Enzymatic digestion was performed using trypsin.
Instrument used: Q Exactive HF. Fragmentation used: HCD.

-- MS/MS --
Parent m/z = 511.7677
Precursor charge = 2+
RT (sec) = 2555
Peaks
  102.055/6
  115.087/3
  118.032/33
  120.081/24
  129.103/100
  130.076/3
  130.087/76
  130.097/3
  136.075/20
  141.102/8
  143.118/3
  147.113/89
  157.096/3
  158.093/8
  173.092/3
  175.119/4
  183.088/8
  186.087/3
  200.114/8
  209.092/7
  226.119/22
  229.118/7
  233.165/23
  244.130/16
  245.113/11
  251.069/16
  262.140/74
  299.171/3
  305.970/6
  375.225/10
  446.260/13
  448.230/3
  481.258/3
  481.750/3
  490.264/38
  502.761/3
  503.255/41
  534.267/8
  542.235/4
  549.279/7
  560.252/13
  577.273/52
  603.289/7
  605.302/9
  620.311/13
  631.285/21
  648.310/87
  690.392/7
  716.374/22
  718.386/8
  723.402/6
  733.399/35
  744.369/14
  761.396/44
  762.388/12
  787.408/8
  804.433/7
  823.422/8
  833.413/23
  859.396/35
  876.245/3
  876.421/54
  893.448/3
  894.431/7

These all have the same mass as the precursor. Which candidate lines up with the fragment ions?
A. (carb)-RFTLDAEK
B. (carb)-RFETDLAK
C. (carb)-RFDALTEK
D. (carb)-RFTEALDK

Candidate D.

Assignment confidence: 0.90
Fragment matches: 129.103 (y1-H2O), 147.113 (y1), 648.310 (b5), 130.087 (y1-NH3), 262.140 (y2), 876.421 (b7), 577.273 (b4), 761.396 (b6), 503.255 (precursor-NH3++), 859.396 (b7-NH3), 733.399 (a6), 120.081 (imm. F), 631.285 (b5-NH3), 244.130 (y2-H2O), 744.369 (b6-NH3), 446.260 (y4), 560.252 (b4-NH3), 620.311 (a5), 245.113 (y2-NH3), 375.225 (y3), 200.114 (b1), 823.422 (y7), 549.279 (a4), 229.118 (int(LD)), 102.055 (imm. E), 502.761 (precursor-H2O++), 448.230 (b3)